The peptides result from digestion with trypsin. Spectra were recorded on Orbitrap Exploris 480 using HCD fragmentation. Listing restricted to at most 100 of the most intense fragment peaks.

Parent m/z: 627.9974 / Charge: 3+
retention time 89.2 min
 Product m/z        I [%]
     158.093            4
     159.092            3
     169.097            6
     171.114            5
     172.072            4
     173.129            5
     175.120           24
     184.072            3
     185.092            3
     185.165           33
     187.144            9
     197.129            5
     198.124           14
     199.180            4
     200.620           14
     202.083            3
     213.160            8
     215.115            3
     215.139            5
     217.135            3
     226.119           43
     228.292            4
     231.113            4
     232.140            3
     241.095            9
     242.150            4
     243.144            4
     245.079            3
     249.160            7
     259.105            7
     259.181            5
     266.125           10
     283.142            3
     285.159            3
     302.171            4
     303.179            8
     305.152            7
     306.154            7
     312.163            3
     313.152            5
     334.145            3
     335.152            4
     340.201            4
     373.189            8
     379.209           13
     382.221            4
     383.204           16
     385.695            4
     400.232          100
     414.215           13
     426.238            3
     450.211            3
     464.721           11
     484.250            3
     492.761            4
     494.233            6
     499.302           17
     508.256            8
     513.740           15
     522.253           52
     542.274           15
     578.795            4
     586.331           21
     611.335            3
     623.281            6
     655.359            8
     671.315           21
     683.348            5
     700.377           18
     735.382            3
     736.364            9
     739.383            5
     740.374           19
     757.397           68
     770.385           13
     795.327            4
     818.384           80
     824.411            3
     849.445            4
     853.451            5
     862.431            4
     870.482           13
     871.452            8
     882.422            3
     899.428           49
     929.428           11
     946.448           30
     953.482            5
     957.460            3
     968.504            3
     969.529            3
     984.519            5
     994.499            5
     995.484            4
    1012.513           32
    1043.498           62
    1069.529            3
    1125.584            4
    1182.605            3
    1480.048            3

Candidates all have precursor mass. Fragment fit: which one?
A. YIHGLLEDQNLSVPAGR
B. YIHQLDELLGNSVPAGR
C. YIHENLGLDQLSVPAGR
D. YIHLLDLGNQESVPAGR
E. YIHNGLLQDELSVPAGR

Option B. Matches among the b and y ions: 9 for A, 17 for B, 10 for C, 9 for D and 8 for E.

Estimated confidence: confident
Fragment assignments:
- y(4), 400.232
- y(8), 757.397
- b(7), 899.428
- internal PAG, 226.119
- b(8), 1012.513
- y(1), 175.120
- y(6), 586.331
- y(8)-NH3, 740.374
- y(7), 700.377
- y(5), 499.302
- y(4)-NH3, 383.204
- b(4), 542.274
- y(4) 2+, 200.620
- internal IHQ, 379.209
- b(3), 414.215
- b(6), 770.385
- y(9), 870.482
- internal HQ, 266.125
- internal GNS-H2O, 241.095
- y(3), 303.179
- b(5), 655.359
- internal GNS, 259.105
- a(2), 249.160
- internal PA, 169.097
- b(8)-H2O, 994.499
- a(8), 984.519
- y(9)-NH3, 853.451
- y(8)-H2O, 739.383
- internal LG, 171.114
- internal VP, 197.129
- y(7)-NH3, 683.348
- y(1)-NH3, 158.093
- b(8)-NH3, 995.484
- internal GN, 172.072
- b(6) 2+, 385.695
- internal QL, 242.150
- y(4)-H2O, 382.221
- internal NS, 202.083
- y(6)-NH3 2+, 285.159
- internal DE, 245.079
- internal NS-H2O, 184.072
- y(2), 232.140
- y(2)-NH3, 215.115